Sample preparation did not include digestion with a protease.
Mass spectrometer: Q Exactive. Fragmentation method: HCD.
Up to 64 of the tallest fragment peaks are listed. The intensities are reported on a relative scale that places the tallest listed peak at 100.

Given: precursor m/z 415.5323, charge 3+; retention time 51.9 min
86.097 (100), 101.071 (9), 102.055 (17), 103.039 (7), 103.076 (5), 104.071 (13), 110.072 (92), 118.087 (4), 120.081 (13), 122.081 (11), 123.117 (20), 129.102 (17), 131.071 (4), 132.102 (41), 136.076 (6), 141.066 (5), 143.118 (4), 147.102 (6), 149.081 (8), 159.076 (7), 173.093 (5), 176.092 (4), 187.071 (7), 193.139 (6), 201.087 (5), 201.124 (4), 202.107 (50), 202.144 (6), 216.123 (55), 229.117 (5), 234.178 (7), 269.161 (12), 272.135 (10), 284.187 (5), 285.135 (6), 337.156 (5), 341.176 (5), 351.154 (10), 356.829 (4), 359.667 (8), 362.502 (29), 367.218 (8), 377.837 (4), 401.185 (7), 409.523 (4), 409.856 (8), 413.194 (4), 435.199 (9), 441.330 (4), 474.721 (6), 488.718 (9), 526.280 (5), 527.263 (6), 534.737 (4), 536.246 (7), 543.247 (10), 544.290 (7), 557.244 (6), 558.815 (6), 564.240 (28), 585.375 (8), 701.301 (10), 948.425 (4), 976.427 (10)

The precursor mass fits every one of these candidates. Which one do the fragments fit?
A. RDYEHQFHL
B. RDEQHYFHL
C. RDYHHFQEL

A
b and y ions matched to peaks: 12 for A, 7 for B and 4 for C.

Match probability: 99%
Fragment annotation:
86.097,immonium L/I
101.071,immonium Q
102.055,immonium E
110.072,immonium H
120.081,immonium F
132.102,y1
136.076,immonium Y
269.161,y2
272.135,b2
285.135,FH internal
341.176,y5++
351.154,b5++
409.856,p-NH3+++
413.194,HQF internal
435.199,b3
488.718,b7++
526.280,y4-H2O
527.263,y4-NH3
536.246,a4
544.290,y4
557.244,b8++
564.240,b4
701.301,b5
976.427,b7